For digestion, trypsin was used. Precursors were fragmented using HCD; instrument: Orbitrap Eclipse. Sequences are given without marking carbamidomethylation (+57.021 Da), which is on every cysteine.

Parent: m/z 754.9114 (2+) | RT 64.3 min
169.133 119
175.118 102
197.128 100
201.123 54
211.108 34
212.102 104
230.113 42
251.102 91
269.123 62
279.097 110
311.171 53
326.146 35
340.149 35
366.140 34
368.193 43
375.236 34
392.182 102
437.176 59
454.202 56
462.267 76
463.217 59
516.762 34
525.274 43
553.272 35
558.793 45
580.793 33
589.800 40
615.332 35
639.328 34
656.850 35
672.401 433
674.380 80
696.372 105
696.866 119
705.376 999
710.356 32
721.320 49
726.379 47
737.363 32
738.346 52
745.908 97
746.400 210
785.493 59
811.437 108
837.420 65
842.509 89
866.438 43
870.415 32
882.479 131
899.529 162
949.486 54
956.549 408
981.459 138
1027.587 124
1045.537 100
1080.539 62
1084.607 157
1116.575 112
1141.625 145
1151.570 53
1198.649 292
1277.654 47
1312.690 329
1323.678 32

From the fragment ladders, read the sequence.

For the precursor at m/z 754.9114 in charge state 2+, the neutral mass is 1507.808 Da.

y series from the C-terminal end, starting value H2O + H+ (19.018):
y1 175.118: +156.100 = R
y3 375.236: +200.118 = a gap consistent with L/I + S, or T + V
y4 462.267: +87.031 = S
y6 672.401: +210.134 = a gap consistent with L/I + P
y7 785.493: +113.092 = L/I
y8 842.509: +57.016 = G
y9 899.529: +57.020 = G
y10 956.549: +57.020 = G
y11 1027.587: +71.038 = A
y12 1084.607: +57.020 = G
y13 1141.625: +57.018 = G
y14 1198.649: +57.024 = G
y15 1312.690: +114.041 = N
Subtracting the last y ion from MH+: 196.13 = a gap consistent with P + V

b ladder, read from the N-terminal end, beginning with a proton (1.007):
b2 197.128: +196.121 = a gap consistent with P + V
b3 311.171: +114.043 = N
b4 368.193: +57.022 = G
b 553.272: +185.079 = a gap consistent with A + N, or G + Q
b 837.420: +284.148 = a gap consistent with Q + R

From these steps alone: (196.121 Da)NGGGAGGGL(210.134 Da)S(200.118 Da)R. Read L as L or I.

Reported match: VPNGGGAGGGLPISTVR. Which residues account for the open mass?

196.121 = VP (calculated 196.121)
210.134 = PI (calculated 210.137)
200.118 = TV (calculated 200.116)
Whole peptide: calculated 1507.811 Da, measured 1507.808.

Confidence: 99%
Fragment ions:
y16++: 705.376
y6: 672.401
y10: 956.549
y15: 1312.690
y14: 1198.649
p-NH3++: 746.400
y9: 899.529
y12: 1084.607
y13: 1141.625
y11: 1027.587
a2: 169.133
y16-NH3++: 696.866
b14-H2O: 1116.575
y16-H2O++: 696.372
internal-PN: 212.102
y1: 175.118
b2: 197.128
p-H2O++: 745.908
y8: 842.509
y4: 462.267
b11: 837.420
internal-PNG: 269.123
y7: 785.493
internal-PNGGGA: 454.202
internal-IS: 201.123
b3: 311.171
a7: 525.274
b4: 368.193
internal-PNGG: 326.146
b7: 553.272
y15++: 656.850
y3: 375.236